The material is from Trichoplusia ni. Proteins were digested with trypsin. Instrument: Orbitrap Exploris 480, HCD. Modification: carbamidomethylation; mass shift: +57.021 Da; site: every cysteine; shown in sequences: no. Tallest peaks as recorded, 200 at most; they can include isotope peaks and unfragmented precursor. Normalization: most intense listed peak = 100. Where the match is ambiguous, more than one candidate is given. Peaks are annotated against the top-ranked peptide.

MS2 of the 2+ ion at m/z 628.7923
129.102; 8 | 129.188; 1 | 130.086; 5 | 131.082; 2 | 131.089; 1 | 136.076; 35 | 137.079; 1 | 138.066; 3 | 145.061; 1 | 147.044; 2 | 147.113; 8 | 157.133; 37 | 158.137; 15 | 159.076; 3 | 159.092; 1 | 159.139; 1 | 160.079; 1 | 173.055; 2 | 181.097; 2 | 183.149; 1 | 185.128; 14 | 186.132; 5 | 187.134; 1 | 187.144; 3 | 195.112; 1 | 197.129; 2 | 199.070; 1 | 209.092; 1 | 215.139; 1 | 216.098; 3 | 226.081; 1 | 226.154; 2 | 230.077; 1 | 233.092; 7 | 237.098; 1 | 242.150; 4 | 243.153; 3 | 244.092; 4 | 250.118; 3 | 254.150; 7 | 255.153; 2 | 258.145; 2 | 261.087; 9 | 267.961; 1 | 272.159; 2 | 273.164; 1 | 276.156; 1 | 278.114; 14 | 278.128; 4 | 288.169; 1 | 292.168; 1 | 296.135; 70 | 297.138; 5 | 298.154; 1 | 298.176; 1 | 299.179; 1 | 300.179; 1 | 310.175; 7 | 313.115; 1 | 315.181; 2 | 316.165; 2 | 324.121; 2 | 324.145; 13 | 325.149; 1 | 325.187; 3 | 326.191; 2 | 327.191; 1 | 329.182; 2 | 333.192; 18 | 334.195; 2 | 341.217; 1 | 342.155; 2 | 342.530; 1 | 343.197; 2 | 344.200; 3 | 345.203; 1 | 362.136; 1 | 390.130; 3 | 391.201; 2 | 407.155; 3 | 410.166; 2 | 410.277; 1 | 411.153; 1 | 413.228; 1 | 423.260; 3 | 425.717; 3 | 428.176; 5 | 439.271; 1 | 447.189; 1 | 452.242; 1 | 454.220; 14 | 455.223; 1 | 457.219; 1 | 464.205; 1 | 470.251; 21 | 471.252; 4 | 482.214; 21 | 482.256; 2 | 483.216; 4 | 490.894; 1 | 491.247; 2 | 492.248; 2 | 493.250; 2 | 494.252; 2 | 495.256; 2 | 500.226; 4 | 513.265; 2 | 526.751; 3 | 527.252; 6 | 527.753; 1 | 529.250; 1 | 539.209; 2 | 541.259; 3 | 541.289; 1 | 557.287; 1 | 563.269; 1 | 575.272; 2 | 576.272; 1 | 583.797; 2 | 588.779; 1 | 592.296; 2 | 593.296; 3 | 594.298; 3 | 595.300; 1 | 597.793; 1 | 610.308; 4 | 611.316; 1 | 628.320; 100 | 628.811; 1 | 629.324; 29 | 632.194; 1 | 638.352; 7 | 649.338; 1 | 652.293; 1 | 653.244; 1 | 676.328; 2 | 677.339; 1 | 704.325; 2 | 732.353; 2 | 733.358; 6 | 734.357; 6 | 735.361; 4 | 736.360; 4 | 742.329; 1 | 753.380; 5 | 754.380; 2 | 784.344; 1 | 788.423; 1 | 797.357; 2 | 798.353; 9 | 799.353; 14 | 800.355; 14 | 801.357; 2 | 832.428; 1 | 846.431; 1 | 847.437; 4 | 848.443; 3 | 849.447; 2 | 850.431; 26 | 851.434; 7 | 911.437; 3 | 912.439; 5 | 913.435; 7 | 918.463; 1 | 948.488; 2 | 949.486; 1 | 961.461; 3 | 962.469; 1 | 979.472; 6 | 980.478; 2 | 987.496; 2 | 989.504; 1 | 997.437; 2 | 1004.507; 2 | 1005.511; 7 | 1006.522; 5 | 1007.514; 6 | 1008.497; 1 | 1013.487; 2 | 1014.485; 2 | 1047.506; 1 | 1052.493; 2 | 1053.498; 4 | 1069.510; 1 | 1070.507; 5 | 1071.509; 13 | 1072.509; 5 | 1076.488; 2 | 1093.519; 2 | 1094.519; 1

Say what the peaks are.
y1+ 147.11
y2+ 310.18
y3+ 423.26
y5+ 638.35
y6+ 753.38
y7+ 850.43
y7++ 425.72
y8+ 979.47
y9+ 1093.52
b2+ 278.11
b3+ 407.16
y1-H2O+ 129.10
y1-NH3+ 130.09
y2-H2O+ 292.17
y8-H2O+ 961.46
y9-NH3+ 1076.49
b2-NH3+ 261.09
b3-NH3+ 390.13
a2+ 250.12
internal SQI 329.18
internal PDSQ 428.18
internal SQIY 492.25
internal PDSQI 541.26
internal PDSQIY 704.33
Y immonium 136.08
y1-NH3+ isotope 131.09
Y immonium isotope 137.08
y6+ isotope 754.38
y7+ isotope 851.43
y8-H2O+ isotope 962.47
y8+ isotope 980.48
y9+ isotope 1094.52

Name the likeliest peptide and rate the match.
1. YNEPDSQIYK, probability 99%

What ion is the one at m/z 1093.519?
The signal at m/z 1093.519 corresponds to y9+, namely the last 9 residues (NEPDSQIYK), charge 1+.

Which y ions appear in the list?
y1, y2, y3, y5, y6, y7, y8 and y9.

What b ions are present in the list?
b2 and b3.

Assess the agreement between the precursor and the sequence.
Against the calculated m/z of 628.7933, the error is -1.6 ppm.